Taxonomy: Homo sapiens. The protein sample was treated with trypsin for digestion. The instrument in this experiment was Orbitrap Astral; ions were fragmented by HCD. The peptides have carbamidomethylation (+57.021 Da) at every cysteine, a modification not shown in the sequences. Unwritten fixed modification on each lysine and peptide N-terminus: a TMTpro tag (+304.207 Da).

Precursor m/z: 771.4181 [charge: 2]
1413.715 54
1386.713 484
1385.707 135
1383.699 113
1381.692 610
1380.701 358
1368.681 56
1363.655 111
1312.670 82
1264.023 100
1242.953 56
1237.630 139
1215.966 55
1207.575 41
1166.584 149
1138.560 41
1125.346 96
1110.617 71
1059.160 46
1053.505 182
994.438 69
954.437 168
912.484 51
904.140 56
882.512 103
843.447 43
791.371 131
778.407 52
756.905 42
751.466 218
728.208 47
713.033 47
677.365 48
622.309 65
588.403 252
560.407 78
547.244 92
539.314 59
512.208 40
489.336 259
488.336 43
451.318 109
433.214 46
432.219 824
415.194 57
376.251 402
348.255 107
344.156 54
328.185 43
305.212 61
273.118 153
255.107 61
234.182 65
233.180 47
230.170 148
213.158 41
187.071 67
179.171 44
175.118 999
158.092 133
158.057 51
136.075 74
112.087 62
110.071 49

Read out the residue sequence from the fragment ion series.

Precursor m/z 771.4181 at 2+ works out to 1540.822 Da neutral mass.

y ions read from the C-terminal end; the starting point is water plus a proton (19.018):
y1 175.118: +156.100 = R
y ion 432.219: +257.101 = a gap that may be A + W, or C(+57.02) + P, or E + Q (this step gives no order)
y ion 547.244: +115.025 = D
y ion 791.371: +244.127 = a gap that may be F + P, or L/I + M (this step gives no order)
y ion 954.437: +163.066 = Y
y ion 1053.505: +99.068 = V
y ion 1166.584: +113.079 = L/I
Interval from the last y ion to the full peptide (MH+): 375.24 = A with the terminal +304.21

The b series goes from the N-terminus, and its starting value is a proton (1.007):
b1 376.251: +375.244 = A with the terminal +304.21
b2 489.336: +113.085 = L/I
b3 588.403: +99.067 = V
b4 751.466: +163.063 = Y
b5 882.512: +131.046 = M
b7 1110.617: +228.105 = a gap that may be D + L/I, or E + V, or M + P, or N + N (this step gives no order)

Joining the ladders at b 882.512 and y 547.244: 113.08 = L/I

Together the steps give ALVYMLD(257.101 Da)R, with each open stretch written as its mass. Leu and Ile weigh the same, so both are written L.

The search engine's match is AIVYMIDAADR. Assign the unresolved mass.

The gap of 257.101 is AAD, calculated 257.101.
Calculated mass 1540.824 Da; observed 1540.822 Da.

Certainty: confident
Interpreted peaks:
- 175.118: y1+
- 432.219: y4+
- 376.251: b1+
- 489.336: b2+
- 588.403: b3+
- 751.466: b4+
- 1053.505: y9+
- 954.437: y8+
- 273.118: y2-NH3+
- 1166.584: y10+
- 158.092: y1-NH3+
- 791.371: y7+
- 348.255: a1+
- 882.512: b5+
- 547.244: y5+
- 560.407: a3+
- 136.075: Imm-Y
- 1110.617: b7+
- 187.071: internal DA
- 112.087: Imm-R-NH3
- 305.212: tag ion
- 415.194: y4-NH3+
- 344.156: y3-NH3+
- 213.158: internal IV